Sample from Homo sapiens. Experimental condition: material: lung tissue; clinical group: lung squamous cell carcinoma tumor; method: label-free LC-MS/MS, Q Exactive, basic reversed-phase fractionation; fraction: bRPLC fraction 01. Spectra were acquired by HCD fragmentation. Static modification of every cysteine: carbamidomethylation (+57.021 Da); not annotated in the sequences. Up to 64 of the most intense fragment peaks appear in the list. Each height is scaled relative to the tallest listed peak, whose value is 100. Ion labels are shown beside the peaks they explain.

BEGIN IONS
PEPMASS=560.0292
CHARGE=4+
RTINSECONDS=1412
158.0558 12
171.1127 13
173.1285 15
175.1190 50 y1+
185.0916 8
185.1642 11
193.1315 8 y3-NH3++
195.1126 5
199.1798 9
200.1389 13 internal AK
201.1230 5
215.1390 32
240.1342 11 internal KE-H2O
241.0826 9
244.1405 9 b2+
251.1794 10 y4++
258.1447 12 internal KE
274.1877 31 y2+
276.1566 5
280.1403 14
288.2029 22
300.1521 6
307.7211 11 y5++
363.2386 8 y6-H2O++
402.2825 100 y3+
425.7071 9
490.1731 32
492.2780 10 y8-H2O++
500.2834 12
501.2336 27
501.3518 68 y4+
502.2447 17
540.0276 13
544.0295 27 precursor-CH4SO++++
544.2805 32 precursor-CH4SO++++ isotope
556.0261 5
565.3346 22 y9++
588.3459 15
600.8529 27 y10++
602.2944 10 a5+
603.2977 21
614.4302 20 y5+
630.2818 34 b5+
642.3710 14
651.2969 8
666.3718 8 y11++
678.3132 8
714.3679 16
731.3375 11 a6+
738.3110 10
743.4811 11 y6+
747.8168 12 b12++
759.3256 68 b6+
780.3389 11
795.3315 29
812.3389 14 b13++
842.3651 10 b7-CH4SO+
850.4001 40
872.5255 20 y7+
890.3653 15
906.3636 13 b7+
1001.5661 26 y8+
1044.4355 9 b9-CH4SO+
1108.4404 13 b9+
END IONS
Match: SRQEEEM[+15.9949]MAKEEELVKVR
Match probability: 90%
Other possibilities: SRQEEEMM[+15.9949]AKEEELVKVR (5%)
The peaks do not settle the modification site.
Modified residues: oxidation on M7
Formula: C91H157N27O34S2
Error: +2.2 ppm
Share of listed intensity explained: 61%
Protein's organism: Homo sapiens
Order not fixed by the main ion series: S1-R2, Q3-E5